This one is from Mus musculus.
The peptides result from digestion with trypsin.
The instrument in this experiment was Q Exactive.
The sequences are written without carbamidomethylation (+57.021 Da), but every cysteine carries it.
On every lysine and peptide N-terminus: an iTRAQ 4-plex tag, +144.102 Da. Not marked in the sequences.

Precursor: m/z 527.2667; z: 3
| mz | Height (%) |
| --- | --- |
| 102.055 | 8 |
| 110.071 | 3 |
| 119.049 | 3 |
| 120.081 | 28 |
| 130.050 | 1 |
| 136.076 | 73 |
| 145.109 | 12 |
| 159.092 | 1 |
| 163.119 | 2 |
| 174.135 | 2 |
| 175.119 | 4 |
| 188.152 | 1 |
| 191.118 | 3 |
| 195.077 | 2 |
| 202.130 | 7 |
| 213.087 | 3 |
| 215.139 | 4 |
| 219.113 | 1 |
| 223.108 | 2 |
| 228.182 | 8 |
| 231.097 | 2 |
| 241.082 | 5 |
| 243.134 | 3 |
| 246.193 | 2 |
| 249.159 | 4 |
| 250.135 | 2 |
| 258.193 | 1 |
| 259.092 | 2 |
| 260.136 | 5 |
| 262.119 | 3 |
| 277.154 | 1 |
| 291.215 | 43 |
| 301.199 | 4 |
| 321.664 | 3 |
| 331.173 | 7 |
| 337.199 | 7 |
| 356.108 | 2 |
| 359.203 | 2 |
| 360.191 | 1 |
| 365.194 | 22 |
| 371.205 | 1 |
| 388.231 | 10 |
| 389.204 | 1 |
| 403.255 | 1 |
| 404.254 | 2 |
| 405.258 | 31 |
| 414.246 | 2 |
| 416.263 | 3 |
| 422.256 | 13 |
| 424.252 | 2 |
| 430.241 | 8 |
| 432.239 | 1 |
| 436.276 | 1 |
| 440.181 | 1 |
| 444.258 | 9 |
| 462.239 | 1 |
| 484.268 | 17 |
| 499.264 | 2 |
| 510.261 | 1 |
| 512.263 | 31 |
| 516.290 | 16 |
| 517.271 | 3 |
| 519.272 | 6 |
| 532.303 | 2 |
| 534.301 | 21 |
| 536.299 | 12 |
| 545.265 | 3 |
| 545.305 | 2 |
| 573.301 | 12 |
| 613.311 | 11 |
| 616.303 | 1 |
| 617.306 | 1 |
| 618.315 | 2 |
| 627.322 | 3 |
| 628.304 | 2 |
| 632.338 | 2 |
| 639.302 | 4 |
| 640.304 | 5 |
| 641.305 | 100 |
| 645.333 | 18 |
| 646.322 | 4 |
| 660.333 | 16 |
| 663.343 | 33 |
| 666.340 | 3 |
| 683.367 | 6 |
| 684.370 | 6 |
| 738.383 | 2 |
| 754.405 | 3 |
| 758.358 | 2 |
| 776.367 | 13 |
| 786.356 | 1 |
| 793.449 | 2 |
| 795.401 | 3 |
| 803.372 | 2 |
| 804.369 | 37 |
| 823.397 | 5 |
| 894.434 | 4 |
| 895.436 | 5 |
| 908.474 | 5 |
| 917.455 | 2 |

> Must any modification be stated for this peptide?
Modifications to report: none.

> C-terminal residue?
The residue is lysine (K).

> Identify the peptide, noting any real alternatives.
1. GYFEYIEENK (confidence 99%)

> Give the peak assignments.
{"291.215": "y(1)", "405.258": "y(2)", "534.301": "y(3)", "663.343": "y(4)", "202.130": "b(1)", "365.194": "b(2)", "512.263": "b(3)", "641.305": "b(4)", "804.369": "b(5)", "917.455": "b(6)", "388.231": "y(2)-NH3", "516.290": "y(3)-H2O", "517.271": "y(3)-NH3", "645.333": "y(4)-H2O", "646.322": "y(4)-NH3", "786.356": "b(5)-H2O", "174.135": "a(1)", "337.199": "a(2)", "484.268": "a(3)", "613.311": "a(4)", "215.139": "internal IE-CO", "231.097": "internal EE-CO", "241.082": "internal EE-H2O", "243.134": "internal IE", "249.159": "internal YI-CO", "259.092": "internal EE", "277.154": "internal YI", "440.181": "internal YFE", "102.055": "imm E", "120.081": "imm F", "136.076": "imm Y", "145.109": "cleaved tag"}

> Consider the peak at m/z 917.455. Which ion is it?
You are looking at b(6) at m/z 917.455, which corresponds to the first 6 residues (GYFEYI), charge 1+.

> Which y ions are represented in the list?
y1, y2, y3 and y4.